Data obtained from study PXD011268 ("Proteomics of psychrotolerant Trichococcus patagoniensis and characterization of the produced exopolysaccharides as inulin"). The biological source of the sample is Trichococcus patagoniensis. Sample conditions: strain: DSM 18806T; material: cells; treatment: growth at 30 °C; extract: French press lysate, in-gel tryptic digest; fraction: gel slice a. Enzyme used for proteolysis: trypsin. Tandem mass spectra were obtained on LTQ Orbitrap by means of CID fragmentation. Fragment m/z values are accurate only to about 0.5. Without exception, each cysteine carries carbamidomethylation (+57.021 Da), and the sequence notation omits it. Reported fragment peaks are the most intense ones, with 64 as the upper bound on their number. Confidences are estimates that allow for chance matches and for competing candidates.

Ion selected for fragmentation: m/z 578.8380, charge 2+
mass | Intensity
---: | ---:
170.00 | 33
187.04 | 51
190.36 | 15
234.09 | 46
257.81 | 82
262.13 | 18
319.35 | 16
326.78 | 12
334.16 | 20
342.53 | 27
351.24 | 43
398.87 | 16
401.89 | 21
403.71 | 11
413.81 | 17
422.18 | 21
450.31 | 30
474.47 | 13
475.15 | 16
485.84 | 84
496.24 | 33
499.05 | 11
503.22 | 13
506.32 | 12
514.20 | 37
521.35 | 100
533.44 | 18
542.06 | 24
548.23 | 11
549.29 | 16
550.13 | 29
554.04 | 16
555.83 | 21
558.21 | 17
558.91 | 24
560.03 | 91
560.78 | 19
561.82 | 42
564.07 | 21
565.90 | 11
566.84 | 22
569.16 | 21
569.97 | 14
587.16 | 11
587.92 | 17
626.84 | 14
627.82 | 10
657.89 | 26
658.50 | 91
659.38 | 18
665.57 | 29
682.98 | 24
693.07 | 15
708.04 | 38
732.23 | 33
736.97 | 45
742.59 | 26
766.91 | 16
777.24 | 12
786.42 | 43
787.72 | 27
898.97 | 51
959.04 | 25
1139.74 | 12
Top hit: DAALKALEVAR
ID confidence: 0.99
Lower-ranked matches: none
PTMs: none
Elemental formula: C50H89N15O16
Error: +0.2 ppm
Protein match: Isoleucine--tRNA ligase (ileS, A0A2T5IR36)
Protein positions: 805-815
Protein's organism: Trichococcus patagoniensis
Order not fixed by the main ion series: L7-R11
Assignments: b(2)+ = 187.04; y(8)++ = 450.31; y(9)++ = 485.84; b(5)+ = 499.05; y(10)++ = 521.35; y(5)+ = 587.16; y(6)+ = 658.50; y(6)+ 13C = 659.38; y(7)+ = 786.42